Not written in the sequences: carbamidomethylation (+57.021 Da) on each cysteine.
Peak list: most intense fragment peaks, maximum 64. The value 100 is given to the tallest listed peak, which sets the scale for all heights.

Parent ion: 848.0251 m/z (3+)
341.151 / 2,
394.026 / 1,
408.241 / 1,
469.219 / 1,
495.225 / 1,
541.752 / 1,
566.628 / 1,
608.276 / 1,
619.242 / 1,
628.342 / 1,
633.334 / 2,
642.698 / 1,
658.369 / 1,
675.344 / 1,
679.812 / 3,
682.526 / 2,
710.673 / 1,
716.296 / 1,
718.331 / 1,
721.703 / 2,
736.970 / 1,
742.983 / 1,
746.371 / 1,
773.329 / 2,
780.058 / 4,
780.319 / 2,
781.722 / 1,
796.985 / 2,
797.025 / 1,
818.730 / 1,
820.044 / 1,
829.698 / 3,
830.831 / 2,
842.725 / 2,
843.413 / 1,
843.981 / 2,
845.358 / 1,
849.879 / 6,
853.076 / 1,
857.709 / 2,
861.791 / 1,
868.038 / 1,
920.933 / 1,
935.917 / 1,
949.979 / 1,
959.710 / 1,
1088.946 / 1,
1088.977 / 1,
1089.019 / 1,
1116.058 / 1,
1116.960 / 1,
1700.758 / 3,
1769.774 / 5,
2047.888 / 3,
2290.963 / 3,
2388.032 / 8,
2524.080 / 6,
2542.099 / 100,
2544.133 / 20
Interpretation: GPPNEYDAPQDGGYGYDAPHEHR
Posterior probability: 90%
Theoretical neutral mass: 2541.0581 Da; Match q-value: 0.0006; Precursor neutral mass: 2541.053 Da; Order not shown by the fragments: G1-P2, Y6-D7, P9-D11, G12-D17, P19-R23
Identified fragments: 495.225 b5+; 675.344 y5+; 679.812 y12++; 746.371 y6+; 773.329 b7+; 849.879 y15++; 1088.946 y19++; 1769.774 y16+; 2047.888 y18+; 2290.963 y20+; 2388.032 y21+; 2542.099 p+

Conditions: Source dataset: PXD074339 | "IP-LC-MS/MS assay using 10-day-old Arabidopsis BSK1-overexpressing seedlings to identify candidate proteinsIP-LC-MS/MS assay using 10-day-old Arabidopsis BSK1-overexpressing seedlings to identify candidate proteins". This one is from Arabidopsis thaliana. Experimental condition: material: seedlings; time: 10 days; extract: anti-GFP immunoprecipitation. Protease used: trypsin. MS2 spectra: CID, acquired on timsTOF Pro.